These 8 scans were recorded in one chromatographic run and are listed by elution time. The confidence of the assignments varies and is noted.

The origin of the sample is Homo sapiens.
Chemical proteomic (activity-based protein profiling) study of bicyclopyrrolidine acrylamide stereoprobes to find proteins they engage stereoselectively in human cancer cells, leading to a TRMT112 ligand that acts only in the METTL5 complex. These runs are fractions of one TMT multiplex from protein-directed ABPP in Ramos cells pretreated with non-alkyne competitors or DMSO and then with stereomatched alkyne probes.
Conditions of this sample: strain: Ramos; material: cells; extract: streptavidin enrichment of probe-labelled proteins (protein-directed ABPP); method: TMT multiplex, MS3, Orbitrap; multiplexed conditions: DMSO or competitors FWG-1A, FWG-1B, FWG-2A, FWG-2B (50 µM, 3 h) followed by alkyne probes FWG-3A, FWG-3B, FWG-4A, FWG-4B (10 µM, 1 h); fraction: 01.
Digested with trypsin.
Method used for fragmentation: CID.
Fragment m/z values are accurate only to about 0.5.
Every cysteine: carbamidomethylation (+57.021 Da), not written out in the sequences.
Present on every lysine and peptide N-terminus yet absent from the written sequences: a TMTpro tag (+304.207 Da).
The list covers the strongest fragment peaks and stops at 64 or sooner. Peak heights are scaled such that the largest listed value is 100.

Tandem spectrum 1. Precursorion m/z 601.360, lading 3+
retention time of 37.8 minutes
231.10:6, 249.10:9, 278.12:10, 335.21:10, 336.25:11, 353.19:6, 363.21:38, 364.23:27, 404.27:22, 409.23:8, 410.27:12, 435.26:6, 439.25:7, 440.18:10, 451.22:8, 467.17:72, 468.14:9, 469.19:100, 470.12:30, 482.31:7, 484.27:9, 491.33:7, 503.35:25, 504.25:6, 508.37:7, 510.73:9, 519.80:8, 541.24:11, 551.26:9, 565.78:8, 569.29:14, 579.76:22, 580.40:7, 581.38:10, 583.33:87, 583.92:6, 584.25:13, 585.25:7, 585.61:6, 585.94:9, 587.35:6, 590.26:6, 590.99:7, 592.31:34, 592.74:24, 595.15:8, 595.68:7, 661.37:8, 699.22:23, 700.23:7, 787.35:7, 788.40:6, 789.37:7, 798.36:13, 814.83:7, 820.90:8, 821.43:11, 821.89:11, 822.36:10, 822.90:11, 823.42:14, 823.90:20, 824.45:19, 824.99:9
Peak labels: 541.24 y7^2+ | 823.42 b5 | 469.19 b6^2+ | 569.29 b8^2+ or y8^2+
Best candidate: VNFGTLLSSQK (confidence 0.60)

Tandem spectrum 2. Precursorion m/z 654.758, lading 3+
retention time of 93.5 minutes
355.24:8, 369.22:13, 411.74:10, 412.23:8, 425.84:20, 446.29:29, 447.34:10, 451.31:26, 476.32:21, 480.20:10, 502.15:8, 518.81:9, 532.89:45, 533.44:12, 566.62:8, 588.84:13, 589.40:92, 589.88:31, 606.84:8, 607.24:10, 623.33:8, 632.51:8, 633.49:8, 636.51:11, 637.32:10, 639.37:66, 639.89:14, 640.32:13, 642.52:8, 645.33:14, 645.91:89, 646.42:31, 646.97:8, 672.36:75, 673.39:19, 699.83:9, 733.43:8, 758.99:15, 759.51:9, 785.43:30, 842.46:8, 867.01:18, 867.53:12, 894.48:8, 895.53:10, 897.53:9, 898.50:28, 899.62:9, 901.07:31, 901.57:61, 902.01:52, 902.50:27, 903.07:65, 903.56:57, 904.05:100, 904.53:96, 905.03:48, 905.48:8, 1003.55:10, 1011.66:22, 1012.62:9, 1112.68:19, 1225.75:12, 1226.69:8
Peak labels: 446.29 y4 | 672.36 y6 | 785.43 y7 | 898.50 y8 | 1011.66 y9 | 1112.68 y10 | 1225.75 y11 | 369.22 b1^2+ | 425.84 b2^2+ | 476.32 b3^2+ | 532.89 b4^2+ | 589.40 b5^2+ | 645.91 b6^2+ | 758.99 b8^2+ | 894.48 b11^2+ | 447.34 y4 isotope | 673.39 y6 isotope | 899.62 y8 isotope | 1012.62 y9 isotope | 1226.69 y11 isotope
Best candidate: KLTLLIPETAVR (confidence 0.99)

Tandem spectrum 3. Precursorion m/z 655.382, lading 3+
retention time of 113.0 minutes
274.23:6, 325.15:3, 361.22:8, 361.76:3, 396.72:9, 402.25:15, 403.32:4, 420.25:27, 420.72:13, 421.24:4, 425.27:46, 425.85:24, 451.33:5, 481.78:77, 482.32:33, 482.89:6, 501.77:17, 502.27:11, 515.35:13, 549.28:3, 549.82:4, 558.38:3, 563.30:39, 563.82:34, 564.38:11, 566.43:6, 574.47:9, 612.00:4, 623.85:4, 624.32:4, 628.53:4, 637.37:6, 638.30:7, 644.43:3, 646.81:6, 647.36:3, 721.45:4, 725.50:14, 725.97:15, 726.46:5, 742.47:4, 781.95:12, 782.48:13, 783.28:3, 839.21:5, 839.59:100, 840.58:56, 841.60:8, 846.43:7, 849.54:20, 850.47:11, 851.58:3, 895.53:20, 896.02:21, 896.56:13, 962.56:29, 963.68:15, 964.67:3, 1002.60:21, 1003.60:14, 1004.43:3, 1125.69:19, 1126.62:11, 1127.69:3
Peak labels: 274.23 y2 | 402.25 y3 | 515.35 y4 | 628.53 y5 | 742.47 y6 | 839.59 y7 | 420.25 y7^2+ | 1002.60 y8 | 501.77 y8^2+ | 558.38 y9^2+ | 574.47 b3 | 721.45 b4 | 361.22 b4^2+ | 396.72 b5^2+ | 849.54 b6 | 425.27 b6^2+ | 962.56 b7 | 481.78 b7^2+ | 1125.69 b8 | 563.30 b8^2+ | 612.00 b9^2+ | 781.95 b12^2+ | 895.53 b14^2+ | 725.50 b11^2+ or y6-NH3 | 403.32 y3 isotope | 840.58 y7 isotope | 850.47 b6 isotope | 963.68 b7 isotope | 1003.60 y8 isotope | 1126.62 b8 isotope
Best candidate: GVLM(ox)AGLYPNLIQVR (confidence 0.99)

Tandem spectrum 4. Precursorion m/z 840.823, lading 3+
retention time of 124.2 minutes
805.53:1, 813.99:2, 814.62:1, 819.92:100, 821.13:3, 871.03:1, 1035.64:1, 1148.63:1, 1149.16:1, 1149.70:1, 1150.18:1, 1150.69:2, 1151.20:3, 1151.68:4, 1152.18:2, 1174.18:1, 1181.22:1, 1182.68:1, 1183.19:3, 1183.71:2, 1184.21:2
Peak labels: 813.99 y15^2+
Best candidate: M(ox)LSELPALGISGIRPTYILR (confidence 0.60)

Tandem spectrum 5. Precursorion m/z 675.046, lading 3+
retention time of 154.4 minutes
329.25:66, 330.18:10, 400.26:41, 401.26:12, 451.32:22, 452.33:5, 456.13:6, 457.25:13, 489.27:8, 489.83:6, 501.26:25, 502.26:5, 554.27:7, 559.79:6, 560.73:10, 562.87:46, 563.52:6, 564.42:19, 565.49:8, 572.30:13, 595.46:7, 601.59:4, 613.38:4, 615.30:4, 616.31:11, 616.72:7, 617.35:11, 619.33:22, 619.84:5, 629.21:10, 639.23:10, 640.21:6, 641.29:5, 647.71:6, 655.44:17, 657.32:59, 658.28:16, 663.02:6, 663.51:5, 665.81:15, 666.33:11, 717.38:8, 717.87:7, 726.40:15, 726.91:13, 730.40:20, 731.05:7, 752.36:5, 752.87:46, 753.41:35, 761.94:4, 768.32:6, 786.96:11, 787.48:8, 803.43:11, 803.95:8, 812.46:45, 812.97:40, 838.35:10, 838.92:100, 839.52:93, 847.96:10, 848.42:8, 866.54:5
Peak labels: 329.25 y3 | 400.26 y4 | 501.26 y5 | 572.30 y6 | 616.31 y12^2+ | 730.40 y14^2+ | 619.33 b8^2+ | 726.40 b10^2+ | 761.94 b11^2+ | 812.46 b12^2+ | 847.96 b13^2+ | 554.27 y6-H2O | 655.44 y7-H2O | 752.87 b11-H2O^2+ | 838.92 b13-H2O^2+ | 401.26 y4 isotope | 502.26 y5 isotope
Best candidate: M(ox)LVEAIM(ox)LLTATAPGR (confidence 0.90)

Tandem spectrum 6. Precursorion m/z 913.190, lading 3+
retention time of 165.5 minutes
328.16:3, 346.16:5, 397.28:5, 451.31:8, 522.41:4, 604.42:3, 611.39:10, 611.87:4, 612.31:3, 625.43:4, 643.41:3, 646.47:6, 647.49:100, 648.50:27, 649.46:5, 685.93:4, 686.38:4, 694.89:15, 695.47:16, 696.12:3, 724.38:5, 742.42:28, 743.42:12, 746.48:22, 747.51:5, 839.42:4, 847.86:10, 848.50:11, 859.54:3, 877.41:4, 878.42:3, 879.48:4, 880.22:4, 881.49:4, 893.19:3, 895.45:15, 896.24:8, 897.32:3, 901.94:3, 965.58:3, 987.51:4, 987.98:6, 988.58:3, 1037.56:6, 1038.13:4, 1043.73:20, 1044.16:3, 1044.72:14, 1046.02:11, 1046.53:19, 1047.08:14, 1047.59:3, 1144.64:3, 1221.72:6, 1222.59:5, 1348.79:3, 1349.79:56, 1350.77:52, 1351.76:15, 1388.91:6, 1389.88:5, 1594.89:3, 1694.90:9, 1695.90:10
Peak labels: 451.31 y1 | 647.49 y3 | 746.48 y4 | 859.54 y5 | 1043.73 y7 | 522.41 y7^2+ | 646.47 y9^2+ | 1388.91 y10 | 694.89 y10^2+ | 604.42 b2 | 879.48 b4 | 1221.72 b7 | 611.39 b7^2+ | 1349.79 b8 | 1694.90 b11 | 847.86 b11^2+ | 1046.53 b15^2+ | 685.93 y10-H2O^2+ | 648.50 y3 isotope | 747.51 y4 isotope | 1222.59 b7 isotope | 1350.77 b8 isotope | 1389.88 y10 isotope | 1695.90 b11 isotope
Best candidate: WIFQDNLQPFTPSLVPVK (confidence 0.99)

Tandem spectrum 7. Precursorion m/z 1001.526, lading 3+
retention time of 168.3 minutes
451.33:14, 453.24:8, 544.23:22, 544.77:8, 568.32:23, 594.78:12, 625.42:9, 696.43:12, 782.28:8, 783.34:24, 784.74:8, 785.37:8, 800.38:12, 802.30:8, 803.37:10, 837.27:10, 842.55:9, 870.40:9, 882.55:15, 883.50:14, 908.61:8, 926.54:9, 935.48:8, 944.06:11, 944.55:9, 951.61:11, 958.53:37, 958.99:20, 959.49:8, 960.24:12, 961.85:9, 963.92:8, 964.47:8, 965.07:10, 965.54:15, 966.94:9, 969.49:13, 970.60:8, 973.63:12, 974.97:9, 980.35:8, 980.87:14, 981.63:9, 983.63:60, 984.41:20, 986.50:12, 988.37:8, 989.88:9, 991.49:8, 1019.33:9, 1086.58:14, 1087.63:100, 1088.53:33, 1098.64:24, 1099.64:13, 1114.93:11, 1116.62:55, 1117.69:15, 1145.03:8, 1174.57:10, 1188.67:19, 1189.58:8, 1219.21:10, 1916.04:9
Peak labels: 451.33 y1 | 625.42 y3 | 696.43 y4 | 1087.63 y7 | 544.23 y7^2+ | 1188.67 y8 | 594.78 y8^2+ | 944.06 y14^2+ | 783.34 b4 | 882.55 b5 | 969.49 b6 | 1116.62 b7 | 785.37 b11^2+ | 842.55 b12^2+ | 1916.04 b14 | 958.53 b14^2+ | 951.61 b6-H2O | 1098.64 b7-H2O | 1145.03 b17-H2O^2+ | 970.60 b6 isotope | 1088.53 y7 isotope | 1099.64 b7-H2O isotope | 1117.69 b7 isotope
Best candidate: ITTYVSFPLELDMTPFM(ox)ASSK (confidence 0.90)

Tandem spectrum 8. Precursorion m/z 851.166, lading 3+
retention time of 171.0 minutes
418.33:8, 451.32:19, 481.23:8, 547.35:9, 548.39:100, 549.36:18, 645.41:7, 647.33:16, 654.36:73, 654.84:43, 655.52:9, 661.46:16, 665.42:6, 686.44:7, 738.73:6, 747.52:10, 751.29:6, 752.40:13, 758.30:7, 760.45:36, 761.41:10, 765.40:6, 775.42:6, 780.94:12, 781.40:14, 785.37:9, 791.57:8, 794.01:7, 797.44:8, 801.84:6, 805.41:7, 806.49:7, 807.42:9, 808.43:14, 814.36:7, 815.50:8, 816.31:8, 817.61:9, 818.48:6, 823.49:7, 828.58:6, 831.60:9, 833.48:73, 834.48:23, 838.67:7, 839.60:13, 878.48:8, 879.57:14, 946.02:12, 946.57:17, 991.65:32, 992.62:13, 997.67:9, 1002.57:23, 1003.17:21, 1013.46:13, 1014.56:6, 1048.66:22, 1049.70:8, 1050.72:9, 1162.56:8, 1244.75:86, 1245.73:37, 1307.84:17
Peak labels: 451.32 y1 | 548.39 y2 | 661.46 y3 | 808.43 y4 | 879.57 y5 | 1307.84 y9 | 654.36 y9^2+ | 752.40 y11^2+ | 781.40 y12^2+ | 418.33 b1 | 765.40 b4 | 878.48 b5 | 991.65 b6 | 1048.66 b7 | 1244.75 b9 | 946.02 b15^2+ | 1002.57 b16^2+ | 791.57 y4-NH3 | 645.41 y9-H2O^2+ | 549.36 y2 isotope | 992.62 b6 isotope | 1049.70 b7 isotope | 1245.73 b9 isotope
Best candidate: ISEMLLGPVPPSFAFLPK (confidence 0.99)